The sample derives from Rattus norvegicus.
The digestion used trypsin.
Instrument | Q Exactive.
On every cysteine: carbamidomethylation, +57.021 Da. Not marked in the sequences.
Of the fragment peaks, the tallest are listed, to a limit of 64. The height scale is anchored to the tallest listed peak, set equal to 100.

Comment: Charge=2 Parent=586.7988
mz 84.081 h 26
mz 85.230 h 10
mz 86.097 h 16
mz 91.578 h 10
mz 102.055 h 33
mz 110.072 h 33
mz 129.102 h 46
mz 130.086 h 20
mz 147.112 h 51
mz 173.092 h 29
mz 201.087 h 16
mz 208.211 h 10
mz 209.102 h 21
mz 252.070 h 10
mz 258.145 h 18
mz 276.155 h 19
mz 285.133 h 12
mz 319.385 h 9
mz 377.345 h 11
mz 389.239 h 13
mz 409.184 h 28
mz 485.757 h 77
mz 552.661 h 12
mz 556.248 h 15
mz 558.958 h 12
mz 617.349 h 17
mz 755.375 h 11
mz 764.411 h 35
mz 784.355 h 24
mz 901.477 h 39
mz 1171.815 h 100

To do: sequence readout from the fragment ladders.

The uncharged mass of the precursor at m/z 586.7988 (2+) is 1171.583 Da.

y ladder, starting at 19.018 for water plus a proton, read from the C-terminus:
y1 147.112: +128.094 = K
y2 276.155: +129.043 = E
y3 389.239: +113.084 = L/I
y5 617.349: +228.110 = a gap (could be D + L/I, or E + V, or M + P, in either order)
y6 764.411: +147.062 = F
y7 901.477: +137.066 = H
Going from the last y ion to the whole peptide (MH+): 271.11 = a gap (could be D + R, in either order)

b series | from N-terminus | start H+ (1.007):
b2 201.087: +200.080 = a gap (could be A + E, in either order)
b4 409.184: +208.097 = a gap (could be A + H, in either order)
b5 556.248: +147.064 = F
b7 784.355: +228.107 = a gap (could be D + L/I, or E + V, or M + P, in either order)
Last b ion to whole peptide (MH+, less water): 370.22 = an unassigned stretch

The complement of y 901.477 lies 71.03 from b 201.087: A

Result: {200.080}AHF{228.107}LEK, incomplete where a mass is shown. Any L could be I.

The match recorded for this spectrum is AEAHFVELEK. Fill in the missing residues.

AE weighs 200.080, for the gap of 200.080.
VE weighs 228.111, for the gap of 228.107.
The peptide's calculated mass is 1171.587 Da.

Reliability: 99%
Ions assigned:
* 84.08 = K-NH3 immonium
* 86.10 = L/I immonium
* 102.06 = E immonium
* 110.07 = H immonium
* 129.10 = y1-H2O+
* 130.09 = y1-NH3+
* 147.11 = y1+
* 173.09 = a2+
* 201.09 = b2+
* 209.10 = int(AH)
* 258.15 = y2-H2O+
* 276.16 = y2+
* 285.13 = int(HF)
* 389.24 = y3+
* 409.18 = b4+
* 556.25 = b5+
* 617.35 = y5+
* 764.41 = y6+
* 784.36 = b7+
* 901.48 = y7+